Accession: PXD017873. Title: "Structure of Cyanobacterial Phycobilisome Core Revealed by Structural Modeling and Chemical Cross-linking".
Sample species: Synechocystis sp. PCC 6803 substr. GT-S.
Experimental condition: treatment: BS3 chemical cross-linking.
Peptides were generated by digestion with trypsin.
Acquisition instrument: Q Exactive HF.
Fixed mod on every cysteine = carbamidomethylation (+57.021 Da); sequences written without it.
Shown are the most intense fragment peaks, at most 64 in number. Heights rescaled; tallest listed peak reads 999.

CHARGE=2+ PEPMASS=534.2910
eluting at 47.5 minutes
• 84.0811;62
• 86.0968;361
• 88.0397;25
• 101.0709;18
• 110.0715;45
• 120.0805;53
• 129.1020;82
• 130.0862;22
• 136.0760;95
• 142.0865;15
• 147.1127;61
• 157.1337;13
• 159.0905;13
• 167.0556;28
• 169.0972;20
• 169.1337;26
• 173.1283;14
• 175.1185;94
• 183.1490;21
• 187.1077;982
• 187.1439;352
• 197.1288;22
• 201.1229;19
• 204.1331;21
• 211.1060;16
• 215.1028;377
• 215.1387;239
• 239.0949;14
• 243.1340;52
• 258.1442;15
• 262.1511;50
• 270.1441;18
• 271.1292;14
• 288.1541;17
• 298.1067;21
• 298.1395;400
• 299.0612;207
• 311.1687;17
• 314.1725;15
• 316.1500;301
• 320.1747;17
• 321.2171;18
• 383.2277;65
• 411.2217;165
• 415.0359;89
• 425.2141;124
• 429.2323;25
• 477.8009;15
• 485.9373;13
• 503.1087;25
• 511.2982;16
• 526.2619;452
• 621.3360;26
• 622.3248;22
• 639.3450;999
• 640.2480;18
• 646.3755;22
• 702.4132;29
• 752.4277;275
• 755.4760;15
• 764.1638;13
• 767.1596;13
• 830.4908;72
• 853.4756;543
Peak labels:
- y1 +R, 175.1185
- y2 +S, 262.1511
- y3 +Y, 425.2141
- y4 +T, 526.2619
- y5 +L, 639.3450
- y5++, 320.1747
- y6 +I, 752.4277
- y7 +T, 853.4756
- b2 +DV, 215.1028
- b3 +T, 316.1500
- b4 +I, 429.2323
- y5-H2O, 621.3360
- y5-NH3, 622.3248
- y5-H2O++, 311.1687
- b3-H2O, 298.1395
- b4-H2O, 411.2217
- a1, 88.0397
- a2, 187.1077
- a3, 288.1541
- internal-VT-CO, 173.1283
- internal-TI-CO, 187.1439
- internal-TI-H2O, 197.1288
- internal-VT, 201.1229
- internal-TI, 215.1387
- imm(L/I), 86.0968
- imm(Y), 136.0760
Sequence: DVTILTYSR 99%
Modifications: none
Monoisotopic mass: 1066.5659 Da
Protein's organism: Synechocystis sp.
Neutral mass: 1066.567 Da